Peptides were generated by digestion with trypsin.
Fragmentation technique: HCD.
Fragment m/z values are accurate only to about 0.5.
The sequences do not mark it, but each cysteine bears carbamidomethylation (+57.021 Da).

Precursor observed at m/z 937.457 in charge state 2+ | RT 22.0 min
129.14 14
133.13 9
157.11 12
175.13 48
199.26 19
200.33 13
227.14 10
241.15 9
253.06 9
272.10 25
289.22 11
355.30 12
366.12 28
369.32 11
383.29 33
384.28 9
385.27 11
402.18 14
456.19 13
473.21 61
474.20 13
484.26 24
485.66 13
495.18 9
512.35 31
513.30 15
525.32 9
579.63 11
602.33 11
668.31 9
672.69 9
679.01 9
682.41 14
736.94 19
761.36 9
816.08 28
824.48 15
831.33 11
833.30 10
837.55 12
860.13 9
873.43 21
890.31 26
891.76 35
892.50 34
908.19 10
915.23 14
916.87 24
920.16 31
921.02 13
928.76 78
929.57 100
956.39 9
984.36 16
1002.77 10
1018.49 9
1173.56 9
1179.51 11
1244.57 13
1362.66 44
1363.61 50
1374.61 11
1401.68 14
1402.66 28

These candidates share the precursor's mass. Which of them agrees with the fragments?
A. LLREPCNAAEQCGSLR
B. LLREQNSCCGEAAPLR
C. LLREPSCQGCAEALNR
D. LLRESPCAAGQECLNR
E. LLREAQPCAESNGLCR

(C)

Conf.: 99%
Identified fragments: 157.11 y1-H2O; 175.13 y1; 199.26 a2; 227.14 b2; 272.10 y2-NH3; 289.22 y2; 355.30 a3; 366.12 b3-NH3; 383.29 b3; 385.27 y3-NH3; 402.18 y3; 456.19 y4-NH3; 473.21 y4; 474.20 y4 isotope; 484.26 a4; 495.18 b4-NH3; 512.35 b4; 602.33 y5; 668.31 a6; 824.48 y14^2+; 833.30 y7; 873.43 y8-NH3; 890.31 y8; 928.76 precursor-H2O^2+; 984.36 b8; 1018.49 y9; 1362.66 y12; 1401.68 b12